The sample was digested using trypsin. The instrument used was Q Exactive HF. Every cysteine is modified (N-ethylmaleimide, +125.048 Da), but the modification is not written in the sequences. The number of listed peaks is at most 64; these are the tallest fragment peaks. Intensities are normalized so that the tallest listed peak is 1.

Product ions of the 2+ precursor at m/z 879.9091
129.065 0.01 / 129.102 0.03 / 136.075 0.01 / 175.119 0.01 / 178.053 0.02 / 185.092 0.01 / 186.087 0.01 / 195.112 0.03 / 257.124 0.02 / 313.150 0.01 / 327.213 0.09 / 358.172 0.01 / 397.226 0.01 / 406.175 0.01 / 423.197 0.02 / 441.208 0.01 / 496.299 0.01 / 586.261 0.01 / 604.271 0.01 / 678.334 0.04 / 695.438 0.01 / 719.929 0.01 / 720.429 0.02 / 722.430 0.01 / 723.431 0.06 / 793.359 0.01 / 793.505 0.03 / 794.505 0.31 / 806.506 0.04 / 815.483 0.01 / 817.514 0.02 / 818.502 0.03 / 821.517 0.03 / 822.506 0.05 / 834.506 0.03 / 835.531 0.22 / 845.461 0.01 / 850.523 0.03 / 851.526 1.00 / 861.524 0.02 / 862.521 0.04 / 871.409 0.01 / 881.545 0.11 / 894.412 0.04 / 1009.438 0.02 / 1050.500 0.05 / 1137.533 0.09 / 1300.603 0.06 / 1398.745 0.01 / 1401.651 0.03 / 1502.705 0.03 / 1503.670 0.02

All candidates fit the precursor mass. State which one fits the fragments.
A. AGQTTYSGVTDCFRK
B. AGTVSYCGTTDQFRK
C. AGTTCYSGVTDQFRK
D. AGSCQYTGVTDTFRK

A, AGQTTYSGVTDCFRK.

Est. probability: 0.99
Assignments:
* 129.065 = b2
* 129.102 = y1-H2O
* 136.075 = imm(Y)
* 257.124 = b3
* 358.172 = b4
* 441.208 = b5-H2O
* 604.271 = b6-H2O
* 678.334 = y4
* 793.359 = y5
* 894.412 = y6
* 1050.500 = y8
* 1137.533 = y9
* 1300.603 = y10
* 1401.651 = y11
* 1502.705 = y12